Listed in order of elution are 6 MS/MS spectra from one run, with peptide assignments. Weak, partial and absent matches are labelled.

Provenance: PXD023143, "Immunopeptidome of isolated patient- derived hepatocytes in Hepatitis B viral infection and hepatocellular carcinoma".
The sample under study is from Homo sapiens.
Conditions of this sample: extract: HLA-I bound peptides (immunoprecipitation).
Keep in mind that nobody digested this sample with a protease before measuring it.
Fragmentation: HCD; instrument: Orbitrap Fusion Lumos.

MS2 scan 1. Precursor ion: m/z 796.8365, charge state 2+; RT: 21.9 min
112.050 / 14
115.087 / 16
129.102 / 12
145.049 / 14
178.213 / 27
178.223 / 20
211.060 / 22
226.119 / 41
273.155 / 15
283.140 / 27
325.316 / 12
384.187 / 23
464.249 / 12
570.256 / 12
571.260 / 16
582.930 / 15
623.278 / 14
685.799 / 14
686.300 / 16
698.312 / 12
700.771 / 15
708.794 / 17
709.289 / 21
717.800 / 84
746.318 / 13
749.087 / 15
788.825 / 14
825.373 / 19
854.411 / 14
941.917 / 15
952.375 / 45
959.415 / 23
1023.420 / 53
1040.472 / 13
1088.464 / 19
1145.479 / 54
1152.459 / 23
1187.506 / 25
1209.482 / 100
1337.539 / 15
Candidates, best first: unassigned

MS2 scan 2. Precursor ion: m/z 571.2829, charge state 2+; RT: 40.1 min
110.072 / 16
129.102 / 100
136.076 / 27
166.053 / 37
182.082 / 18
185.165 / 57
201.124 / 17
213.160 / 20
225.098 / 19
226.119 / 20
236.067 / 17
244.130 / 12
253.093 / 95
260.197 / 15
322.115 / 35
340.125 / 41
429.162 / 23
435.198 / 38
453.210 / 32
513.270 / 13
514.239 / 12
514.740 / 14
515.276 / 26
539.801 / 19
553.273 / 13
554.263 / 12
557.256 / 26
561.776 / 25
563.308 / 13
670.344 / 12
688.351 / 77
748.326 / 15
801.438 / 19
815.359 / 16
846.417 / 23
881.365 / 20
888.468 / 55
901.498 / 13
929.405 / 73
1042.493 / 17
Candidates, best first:
1. VLNSKVGM[Oxidation]DY | 0.85
Fragment annotation:
y1 182.08
y7 815.36
y8 929.41
y9 1042.49
b2 213.16
a2 185.17
imm(Y) 136.08
Probable co-eluting peptide: DHSLPESDKI, charge 2, m/z 570.78; its peaks: b2 253.09, y2 260.20, b3 340.13, b4 453.21, y6 688.35, y7 801.44, b8 881.37, y8 888.47

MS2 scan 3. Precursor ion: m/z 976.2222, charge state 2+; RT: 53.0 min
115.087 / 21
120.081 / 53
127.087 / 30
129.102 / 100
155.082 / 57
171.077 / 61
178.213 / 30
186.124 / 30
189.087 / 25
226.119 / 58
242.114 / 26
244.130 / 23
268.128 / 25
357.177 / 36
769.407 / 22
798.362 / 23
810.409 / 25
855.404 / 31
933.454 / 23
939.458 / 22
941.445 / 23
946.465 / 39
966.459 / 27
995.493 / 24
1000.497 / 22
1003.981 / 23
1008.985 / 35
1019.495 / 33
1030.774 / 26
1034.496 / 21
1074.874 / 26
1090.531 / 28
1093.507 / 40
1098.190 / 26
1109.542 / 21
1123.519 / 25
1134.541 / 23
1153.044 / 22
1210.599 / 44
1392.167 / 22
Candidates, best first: no reliable match

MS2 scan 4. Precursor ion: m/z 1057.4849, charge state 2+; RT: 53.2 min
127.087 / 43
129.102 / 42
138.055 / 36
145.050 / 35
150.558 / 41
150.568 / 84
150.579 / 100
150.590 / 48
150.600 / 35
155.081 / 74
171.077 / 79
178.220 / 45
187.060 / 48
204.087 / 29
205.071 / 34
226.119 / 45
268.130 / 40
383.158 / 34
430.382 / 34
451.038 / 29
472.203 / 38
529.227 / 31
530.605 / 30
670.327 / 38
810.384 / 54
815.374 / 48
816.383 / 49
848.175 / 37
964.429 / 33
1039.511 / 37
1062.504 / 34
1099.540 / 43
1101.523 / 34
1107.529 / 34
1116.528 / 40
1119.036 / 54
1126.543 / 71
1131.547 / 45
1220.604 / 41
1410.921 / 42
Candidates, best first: unidentified

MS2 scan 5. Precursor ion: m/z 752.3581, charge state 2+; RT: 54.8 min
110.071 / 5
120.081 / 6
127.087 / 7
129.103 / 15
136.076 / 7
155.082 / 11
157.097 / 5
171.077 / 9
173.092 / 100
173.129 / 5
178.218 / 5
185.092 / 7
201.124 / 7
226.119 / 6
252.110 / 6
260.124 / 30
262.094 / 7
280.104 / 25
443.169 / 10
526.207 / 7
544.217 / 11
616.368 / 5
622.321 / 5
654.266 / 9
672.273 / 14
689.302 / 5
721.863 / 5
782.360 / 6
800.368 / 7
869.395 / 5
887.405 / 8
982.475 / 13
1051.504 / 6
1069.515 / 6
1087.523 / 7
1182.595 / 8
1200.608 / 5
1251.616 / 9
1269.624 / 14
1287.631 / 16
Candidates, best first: no reliable match

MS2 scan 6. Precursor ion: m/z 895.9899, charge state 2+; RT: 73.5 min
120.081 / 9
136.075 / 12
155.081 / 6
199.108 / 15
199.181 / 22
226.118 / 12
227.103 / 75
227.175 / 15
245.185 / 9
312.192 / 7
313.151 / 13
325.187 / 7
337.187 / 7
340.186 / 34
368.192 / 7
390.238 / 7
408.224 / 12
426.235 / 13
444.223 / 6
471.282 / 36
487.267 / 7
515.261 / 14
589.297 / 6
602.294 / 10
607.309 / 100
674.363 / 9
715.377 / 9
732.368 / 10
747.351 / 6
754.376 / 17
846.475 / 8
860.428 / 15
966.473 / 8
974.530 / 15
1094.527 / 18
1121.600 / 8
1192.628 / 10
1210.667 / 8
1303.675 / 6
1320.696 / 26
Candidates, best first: none found